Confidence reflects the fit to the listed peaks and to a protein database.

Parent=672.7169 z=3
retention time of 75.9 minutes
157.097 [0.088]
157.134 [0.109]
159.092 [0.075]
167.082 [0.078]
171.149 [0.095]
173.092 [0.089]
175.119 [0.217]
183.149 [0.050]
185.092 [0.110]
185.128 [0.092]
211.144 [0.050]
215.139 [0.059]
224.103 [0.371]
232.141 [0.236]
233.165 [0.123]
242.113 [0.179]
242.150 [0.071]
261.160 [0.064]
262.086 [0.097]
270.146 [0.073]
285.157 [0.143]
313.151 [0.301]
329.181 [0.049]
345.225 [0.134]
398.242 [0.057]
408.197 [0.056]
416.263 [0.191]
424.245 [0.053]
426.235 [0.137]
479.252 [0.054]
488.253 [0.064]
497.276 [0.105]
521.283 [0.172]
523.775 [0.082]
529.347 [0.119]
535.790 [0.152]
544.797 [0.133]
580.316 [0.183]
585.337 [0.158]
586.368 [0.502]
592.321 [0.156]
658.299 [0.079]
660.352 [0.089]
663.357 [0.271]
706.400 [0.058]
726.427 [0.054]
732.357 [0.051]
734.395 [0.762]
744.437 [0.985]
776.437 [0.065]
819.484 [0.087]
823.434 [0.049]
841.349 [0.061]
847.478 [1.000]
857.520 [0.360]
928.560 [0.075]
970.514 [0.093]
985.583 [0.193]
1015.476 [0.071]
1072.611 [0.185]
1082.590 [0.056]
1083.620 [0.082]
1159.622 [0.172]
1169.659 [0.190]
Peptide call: AGAAHLAAALPSGALASGLAIGR (99%)
Elemental formula: C88H150N28O26 | Calculated mass: 2015.1276 Da | Mass error: +0.6 ppm | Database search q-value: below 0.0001 | Taxon: Myxococcus xanthus | Precursor neutral mass: 2015.129 Da | Order not fixed by the main ion series: A1-H5, A16-S17
Fragment assignments: 157.097 is internal PS-CO; 157.134 is internal LA-CO; 167.082 is internal PS-H2O; 175.119 is y1+; 183.149 is internal LP-CO; 185.092 is internal PS; 185.128 is internal LA; 211.144 is internal LP; 224.103 is internal PSG-H2O; 232.141 is y2+; 242.113 is internal PSG; 242.150 is internal GAL; 313.151 is internal PSGA; 329.181 is internal SGAL; 345.225 is y3+; 408.197 is b5+; 416.263 is y4+; 424.245 is b10++; 426.235 is internal PSGAL; 497.276 is internal PSGALA; 521.283 is b6+; 529.347 is y5+; 535.790 is b13-H2O++; 544.797 is b13++; 580.316 is b14++; 585.337 is y13++; 586.368 is y6+; 592.321 is b7+; 663.357 is b8+; 706.400 is a9+; 726.427 is y8-H2O+; 734.395 is b9+; 744.437 is y8+; 819.484 is a10+; 847.478 is b10+; 857.520 is y9+; 928.560 is y10+; 985.583 is y11+; 1072.611 is y12+; 1159.622 is b14+; 1169.659 is y13+

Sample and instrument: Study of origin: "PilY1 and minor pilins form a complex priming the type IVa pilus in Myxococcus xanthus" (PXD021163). The sample is from Myxococcus xanthus DK 1622. Experimental condition: strain: DK1622 derivative. The peptides come from proteins digested with trypsin. Which instrument? Q Exactive.